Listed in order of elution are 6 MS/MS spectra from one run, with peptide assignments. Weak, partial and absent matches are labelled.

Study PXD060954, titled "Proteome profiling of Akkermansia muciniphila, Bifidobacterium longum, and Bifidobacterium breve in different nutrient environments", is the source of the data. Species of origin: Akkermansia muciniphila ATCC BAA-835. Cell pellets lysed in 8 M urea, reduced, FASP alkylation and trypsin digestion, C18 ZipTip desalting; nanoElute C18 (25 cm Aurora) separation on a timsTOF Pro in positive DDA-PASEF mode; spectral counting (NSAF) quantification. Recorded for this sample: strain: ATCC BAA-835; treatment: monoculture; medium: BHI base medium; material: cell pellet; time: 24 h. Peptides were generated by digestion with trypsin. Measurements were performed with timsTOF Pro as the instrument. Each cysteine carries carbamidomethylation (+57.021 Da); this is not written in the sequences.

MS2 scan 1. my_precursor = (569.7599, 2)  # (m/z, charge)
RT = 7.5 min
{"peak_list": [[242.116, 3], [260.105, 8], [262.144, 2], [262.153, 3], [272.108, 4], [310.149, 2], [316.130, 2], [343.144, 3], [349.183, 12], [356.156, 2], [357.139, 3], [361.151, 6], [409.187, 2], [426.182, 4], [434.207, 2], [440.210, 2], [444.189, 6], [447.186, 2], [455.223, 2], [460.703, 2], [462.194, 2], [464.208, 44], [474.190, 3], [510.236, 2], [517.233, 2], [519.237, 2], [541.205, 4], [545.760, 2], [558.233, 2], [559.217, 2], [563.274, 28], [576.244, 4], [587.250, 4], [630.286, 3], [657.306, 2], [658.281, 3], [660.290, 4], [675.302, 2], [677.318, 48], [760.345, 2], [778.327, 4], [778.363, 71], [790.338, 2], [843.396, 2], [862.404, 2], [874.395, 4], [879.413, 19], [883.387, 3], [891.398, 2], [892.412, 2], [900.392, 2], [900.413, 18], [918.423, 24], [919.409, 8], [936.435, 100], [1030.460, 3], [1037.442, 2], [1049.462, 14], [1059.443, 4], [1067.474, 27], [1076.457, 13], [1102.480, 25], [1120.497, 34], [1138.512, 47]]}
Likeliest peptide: AMGTTNVDSSR
Match confidence: 0.99
Formula: C43H75N15O19S
Theoretical neutral mass: 1137.5084 Da
Protein match: Peptidase M16 domain protein (Amuc_0576, B2UPD6)
Marked peaks:
y2: 262.153
y3: 349.183
y4: 464.208
y5: 563.274
y6: 677.318
y7: 778.363
y8: 879.413
y8^2: 440.210
y9: 936.435
y10: 1067.474
b3: 260.105
b4: 361.151
b5: 462.194
b6: 576.244
b7: 675.302
b8: 790.338
y4-NH3: 447.186
y6-NH3: 660.290
y7-H2O: 760.345
y9-H2O: 918.423
y9-NH3: 919.409
y10-H2O: 1049.462
b4-H2O: 343.144
b5-H2O: 444.189
b6-H2O: 558.233
b6-NH3: 559.217
b7-H2O: 657.306
b7-NH3: 658.281
a5: 434.207
precursor: 1138.512

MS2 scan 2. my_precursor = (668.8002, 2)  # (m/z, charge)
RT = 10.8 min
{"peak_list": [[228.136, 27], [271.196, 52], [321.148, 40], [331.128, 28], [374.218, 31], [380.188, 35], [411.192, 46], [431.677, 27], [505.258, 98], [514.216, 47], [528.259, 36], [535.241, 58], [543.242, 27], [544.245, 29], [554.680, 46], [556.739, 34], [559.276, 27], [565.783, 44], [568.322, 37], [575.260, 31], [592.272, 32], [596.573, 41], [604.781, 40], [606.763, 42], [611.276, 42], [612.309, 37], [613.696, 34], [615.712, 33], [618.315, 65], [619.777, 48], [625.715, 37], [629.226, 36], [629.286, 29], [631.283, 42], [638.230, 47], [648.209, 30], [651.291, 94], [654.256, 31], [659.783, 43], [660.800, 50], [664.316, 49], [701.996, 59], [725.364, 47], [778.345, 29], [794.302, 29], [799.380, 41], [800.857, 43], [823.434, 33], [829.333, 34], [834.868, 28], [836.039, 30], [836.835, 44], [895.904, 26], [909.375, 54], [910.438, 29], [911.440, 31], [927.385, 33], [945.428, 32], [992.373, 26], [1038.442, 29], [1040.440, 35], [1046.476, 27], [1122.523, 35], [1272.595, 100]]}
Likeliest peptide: VQAEM[Oxidation]DAAMQAR
Match confidence: 0.80
Other candidates: VQAEMDAAM[Oxidation]QAR - 0.05
Protein match: Mucin-associated surface protein (MASP) (Amuc_0866, B2UQG4)
Marked peaks, taking the likeliest candidate:
y3: 374.218
y4: 505.258
y9: 1038.442
b2: 228.136
b5: 575.260
y5-NH3: 559.276
b4-NH3: 411.192

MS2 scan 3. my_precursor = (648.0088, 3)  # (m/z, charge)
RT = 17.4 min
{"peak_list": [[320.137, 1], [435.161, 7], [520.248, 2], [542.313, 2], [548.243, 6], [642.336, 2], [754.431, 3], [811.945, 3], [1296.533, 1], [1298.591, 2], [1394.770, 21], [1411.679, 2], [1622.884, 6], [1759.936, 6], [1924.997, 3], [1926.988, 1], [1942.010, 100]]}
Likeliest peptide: [Gln->pyro-Glu]-QAHDIPVDNIISEPVRR
Match confidence: 0.90
Formula: C84H136N26O27
Theoretical neutral mass: 1941.0068 Da
Protein match: mannose-1-phosphate guanylyltransferase (Amuc_1192, B2URD2)
Marked peaks:
y9^2: 542.313
y12: 1394.770
y13^2: 754.431
y14: 1622.884
y14^2: 811.945
y15: 1759.936
b3: 320.137
b4: 435.161
b5: 548.243
a5: 520.248
precursor-NH3^3: 642.336
precursor: 1942.010

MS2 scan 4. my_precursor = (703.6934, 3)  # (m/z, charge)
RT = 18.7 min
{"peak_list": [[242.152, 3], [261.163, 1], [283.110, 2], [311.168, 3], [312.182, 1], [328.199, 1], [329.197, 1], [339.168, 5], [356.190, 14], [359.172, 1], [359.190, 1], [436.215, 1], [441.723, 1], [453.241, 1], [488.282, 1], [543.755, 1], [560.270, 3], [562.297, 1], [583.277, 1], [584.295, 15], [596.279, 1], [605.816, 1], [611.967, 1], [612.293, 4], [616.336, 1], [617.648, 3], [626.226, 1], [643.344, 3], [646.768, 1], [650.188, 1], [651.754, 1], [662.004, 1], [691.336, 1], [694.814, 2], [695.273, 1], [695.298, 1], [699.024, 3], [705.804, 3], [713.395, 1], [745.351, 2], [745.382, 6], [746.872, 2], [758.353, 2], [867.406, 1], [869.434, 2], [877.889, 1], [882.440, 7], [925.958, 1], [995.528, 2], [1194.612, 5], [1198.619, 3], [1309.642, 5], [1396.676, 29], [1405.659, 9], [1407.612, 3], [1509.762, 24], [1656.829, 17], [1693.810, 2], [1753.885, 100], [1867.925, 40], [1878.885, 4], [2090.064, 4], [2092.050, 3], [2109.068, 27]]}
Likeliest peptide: AGLNPFLSDAQIHEQEAIR
Match confidence: 0.99
Formula: C92H145N27O30
Theoretical neutral mass: 2108.0651 Da
Protein match: Glycosyltransferase RgtA/B/C/D-like domain-containing protein (Amuc_0313, B2UMU9)
Marked peaks:
y4: 488.282
y5: 616.336
y6: 745.382
y7: 882.440
y7^2: 441.723
y8: 995.528
y9^2: 562.297
y10: 1194.612
y11: 1309.642
y12: 1396.676
y13: 1509.762
y14: 1656.829
y15: 1753.885
y16: 1867.925
b3: 242.152
b4: 356.190
b5: 453.241
b7: 713.395
y13-NH3^2: 746.872
y16-NH3^2: 925.958
b4-NH3: 339.168
b5-NH3: 436.215
b16-NH3^2: 867.406
a4: 328.199
precursor: 2109.068
internal NPF: 359.172
internal PFLSD: 560.270

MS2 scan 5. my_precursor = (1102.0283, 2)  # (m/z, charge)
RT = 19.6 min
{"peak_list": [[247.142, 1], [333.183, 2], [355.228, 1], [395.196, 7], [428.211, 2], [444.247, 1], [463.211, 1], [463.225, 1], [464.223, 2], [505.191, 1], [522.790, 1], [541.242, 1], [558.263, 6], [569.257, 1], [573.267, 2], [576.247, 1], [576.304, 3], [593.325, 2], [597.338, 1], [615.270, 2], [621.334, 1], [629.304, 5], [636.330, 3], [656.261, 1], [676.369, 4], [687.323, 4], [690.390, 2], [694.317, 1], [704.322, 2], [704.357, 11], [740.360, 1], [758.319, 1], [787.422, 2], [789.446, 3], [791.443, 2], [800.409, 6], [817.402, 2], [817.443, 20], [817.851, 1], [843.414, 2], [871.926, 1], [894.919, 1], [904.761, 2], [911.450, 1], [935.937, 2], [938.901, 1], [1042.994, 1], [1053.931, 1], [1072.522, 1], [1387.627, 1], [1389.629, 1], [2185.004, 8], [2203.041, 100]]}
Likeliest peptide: LGYELQLPANM[Oxidation]DNVAYYGR
Match confidence: 0.90
Formula: C98H147N25O31S
Theoretical neutral mass: 2202.0416 Da
Protein match: beta-galactosidase (Amuc_0824, B2UQC2)
Marked peaks:
y3: 395.196
y4: 558.263
y5: 629.304
b4: 463.225
b5: 576.304
b6: 704.357
b7: 817.443
y4-NH3: 541.242
b6-NH3: 687.323
b7-NH3: 800.409
a6: 676.369
a7: 789.446
precursor: 2203.041

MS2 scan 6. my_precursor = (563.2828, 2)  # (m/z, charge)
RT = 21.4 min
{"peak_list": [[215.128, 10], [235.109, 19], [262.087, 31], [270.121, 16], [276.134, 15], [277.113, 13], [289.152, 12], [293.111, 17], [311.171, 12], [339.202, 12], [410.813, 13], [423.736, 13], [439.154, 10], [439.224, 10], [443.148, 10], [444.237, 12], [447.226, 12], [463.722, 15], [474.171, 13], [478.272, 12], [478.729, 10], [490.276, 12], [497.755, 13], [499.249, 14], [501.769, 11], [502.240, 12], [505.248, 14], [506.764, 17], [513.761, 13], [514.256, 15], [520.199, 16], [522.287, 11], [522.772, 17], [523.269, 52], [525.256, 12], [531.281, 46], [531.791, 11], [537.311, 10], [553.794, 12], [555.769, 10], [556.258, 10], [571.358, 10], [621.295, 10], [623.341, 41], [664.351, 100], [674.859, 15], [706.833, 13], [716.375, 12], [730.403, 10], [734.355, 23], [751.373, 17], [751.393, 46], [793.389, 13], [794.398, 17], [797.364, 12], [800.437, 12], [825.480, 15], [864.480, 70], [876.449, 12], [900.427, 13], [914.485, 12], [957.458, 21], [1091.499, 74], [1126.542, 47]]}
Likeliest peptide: NM[Oxidation]LQSEFIK
Match confidence: 0.90
Formula: C49H80N12O16S
Theoretical neutral mass: 1124.5536 Da
Protein match: Transcriptional regulator, DeoR family (Amuc_0468, B2UNT6)
Marked peaks:
y5: 623.341
y6: 751.393
y7: 864.480
b2: 262.087
y7-H2O^2: 423.736
y8-NH3^2: 497.755
b3-CH4SO: 311.171